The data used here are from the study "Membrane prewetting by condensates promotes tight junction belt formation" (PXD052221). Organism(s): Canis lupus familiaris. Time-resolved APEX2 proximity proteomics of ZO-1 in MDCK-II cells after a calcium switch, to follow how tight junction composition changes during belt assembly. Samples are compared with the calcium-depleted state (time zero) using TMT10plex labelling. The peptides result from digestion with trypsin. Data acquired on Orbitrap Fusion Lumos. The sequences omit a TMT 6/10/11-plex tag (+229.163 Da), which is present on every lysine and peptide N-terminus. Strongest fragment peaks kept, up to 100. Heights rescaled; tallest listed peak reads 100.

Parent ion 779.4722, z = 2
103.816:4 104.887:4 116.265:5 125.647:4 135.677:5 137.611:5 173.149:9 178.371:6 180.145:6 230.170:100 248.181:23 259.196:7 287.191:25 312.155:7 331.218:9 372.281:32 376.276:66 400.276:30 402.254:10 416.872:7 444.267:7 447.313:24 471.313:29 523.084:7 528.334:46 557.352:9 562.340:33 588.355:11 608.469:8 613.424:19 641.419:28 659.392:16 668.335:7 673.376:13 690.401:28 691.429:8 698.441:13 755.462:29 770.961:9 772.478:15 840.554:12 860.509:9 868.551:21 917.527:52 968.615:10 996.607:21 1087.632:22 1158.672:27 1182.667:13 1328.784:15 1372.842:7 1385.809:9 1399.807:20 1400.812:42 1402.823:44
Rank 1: GLAGIGGIQGEK
Confidence: 0.99
Chemical formula: C63[13C]8H122N16[15N]2O20 | Mass error: +0.4 ppm | Matched intensity: 66% | Backbone bonds with an ion: 10 of 11 | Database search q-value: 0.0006 | Observed mass: 1556.930 Da | Termini: one end was not made by the enzyme | Order not fixed by the main ion series: G10-E11
Ion assignments:
  230.170 cleaved tag
  259.196 a1
  287.191 b1
  372.281 a2
  376.276 y1
  400.276 b2
  471.313 b3
  528.334 b4
  562.340 y3
  613.424 a5
  641.419 b5
  673.376 y4-NH3
  690.401 y4
  698.441 b6
  755.462 b7
  770.961 p-NH3 2+
  840.554 a8
  860.509 y6
  868.551 b8
  917.527 y7
  968.615 a9
  996.607 b9
  1087.632 y9
  1158.672 y10
  1182.667 b11